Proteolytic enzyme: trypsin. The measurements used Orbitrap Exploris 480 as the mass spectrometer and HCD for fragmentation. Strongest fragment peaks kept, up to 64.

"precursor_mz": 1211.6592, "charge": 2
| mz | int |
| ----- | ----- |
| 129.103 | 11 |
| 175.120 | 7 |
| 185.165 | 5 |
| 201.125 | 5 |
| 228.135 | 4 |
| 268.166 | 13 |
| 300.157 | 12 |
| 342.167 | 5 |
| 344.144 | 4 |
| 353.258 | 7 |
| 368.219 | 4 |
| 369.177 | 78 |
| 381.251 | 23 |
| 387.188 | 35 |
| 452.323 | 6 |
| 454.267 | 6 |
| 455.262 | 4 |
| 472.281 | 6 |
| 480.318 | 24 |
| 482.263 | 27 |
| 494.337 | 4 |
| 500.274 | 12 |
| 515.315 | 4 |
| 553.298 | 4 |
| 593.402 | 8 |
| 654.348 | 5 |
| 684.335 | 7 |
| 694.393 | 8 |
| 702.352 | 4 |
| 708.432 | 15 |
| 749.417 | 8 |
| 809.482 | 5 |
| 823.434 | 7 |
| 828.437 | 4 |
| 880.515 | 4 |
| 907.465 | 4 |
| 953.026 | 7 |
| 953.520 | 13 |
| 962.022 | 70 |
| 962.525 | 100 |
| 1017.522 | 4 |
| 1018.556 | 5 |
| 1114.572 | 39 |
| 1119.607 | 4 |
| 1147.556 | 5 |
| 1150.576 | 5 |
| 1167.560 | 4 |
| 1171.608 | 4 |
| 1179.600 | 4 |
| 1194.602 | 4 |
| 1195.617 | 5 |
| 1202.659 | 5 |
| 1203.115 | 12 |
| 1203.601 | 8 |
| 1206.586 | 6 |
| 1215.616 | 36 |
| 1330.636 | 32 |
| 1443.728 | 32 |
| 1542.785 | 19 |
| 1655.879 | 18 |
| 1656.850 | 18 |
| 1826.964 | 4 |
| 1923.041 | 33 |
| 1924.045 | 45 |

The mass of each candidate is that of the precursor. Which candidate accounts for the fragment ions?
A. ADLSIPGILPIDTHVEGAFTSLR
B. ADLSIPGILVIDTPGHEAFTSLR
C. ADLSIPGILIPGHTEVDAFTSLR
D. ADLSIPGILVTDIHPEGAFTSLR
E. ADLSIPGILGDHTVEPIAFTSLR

(B)

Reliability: 99%
Identified fragments: 175.12 is y1, 201.13 is internal-LS, 268.17 is internal-IPG, 300.16 is b3, 369.18 is b4-H2O, 381.25 is internal-IPGI, 387.19 is b4, 472.28 is a5, 480.32 is internal-PGILV, 482.26 is b5-H2O, 500.27 is b5, 593.40 is internal-PGILVI, 654.35 is b7, 694.39 is y6, 749.42 is b8-H2O, 823.43 is y7, 828.44 is y15²⁺, 880.52 is b9, 953.03 is y18-H2O²⁺, 953.52 is y18-NH3²⁺, 962.02 is y18²⁺, 962.53 is y18²⁺ isotope, 1017.52 is y9, 1018.56 is y19²⁺, 1114.57 is y10, 1202.66 is p-H2O²⁺, 1215.62 is y11, 1330.64 is y12, 1443.73 is y13, 1542.79 is y14, 1655.88 is y15, 1923.04 is y18, 1924.05 is y18 isotope